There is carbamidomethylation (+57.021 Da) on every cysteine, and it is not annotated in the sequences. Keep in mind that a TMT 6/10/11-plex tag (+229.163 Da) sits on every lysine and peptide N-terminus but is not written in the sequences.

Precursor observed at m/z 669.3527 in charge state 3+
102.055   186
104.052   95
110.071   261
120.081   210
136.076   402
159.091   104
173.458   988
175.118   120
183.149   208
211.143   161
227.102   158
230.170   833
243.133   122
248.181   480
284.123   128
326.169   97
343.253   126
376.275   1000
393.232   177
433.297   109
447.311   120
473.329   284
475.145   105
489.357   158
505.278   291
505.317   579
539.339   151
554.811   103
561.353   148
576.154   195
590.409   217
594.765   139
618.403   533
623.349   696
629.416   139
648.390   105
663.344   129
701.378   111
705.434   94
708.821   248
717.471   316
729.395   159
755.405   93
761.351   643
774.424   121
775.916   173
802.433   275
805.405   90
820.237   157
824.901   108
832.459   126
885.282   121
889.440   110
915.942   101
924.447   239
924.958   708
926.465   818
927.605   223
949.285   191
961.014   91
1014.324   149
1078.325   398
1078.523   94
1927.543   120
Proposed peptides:
1) EEASDYLELDTIK with a sodium ion in place of a proton (+21.982 Da) (unlocalised) | tentative, 40%
2) something else | tentative, 60%
Precursor neutral mass: 2005.036 Da
Marked peaks: y1 376.275, y2 489.357, y3 590.409, y4 705.434, y8^2 623.349, b5 761.351, p-18^3 663.344, immonium E 102.055, immonium Y 136.076, whole tag 230.170

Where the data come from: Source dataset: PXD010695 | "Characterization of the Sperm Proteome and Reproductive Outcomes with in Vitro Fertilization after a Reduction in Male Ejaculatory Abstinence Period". Sample: Homo sapiens. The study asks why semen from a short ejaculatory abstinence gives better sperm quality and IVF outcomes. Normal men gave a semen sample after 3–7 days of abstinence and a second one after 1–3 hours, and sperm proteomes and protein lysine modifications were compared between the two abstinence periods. Experimental condition: material: sperm from semen; clinical group: normal. Digested with trypsin. Acquisition: HCD on Orbitrap Fusion.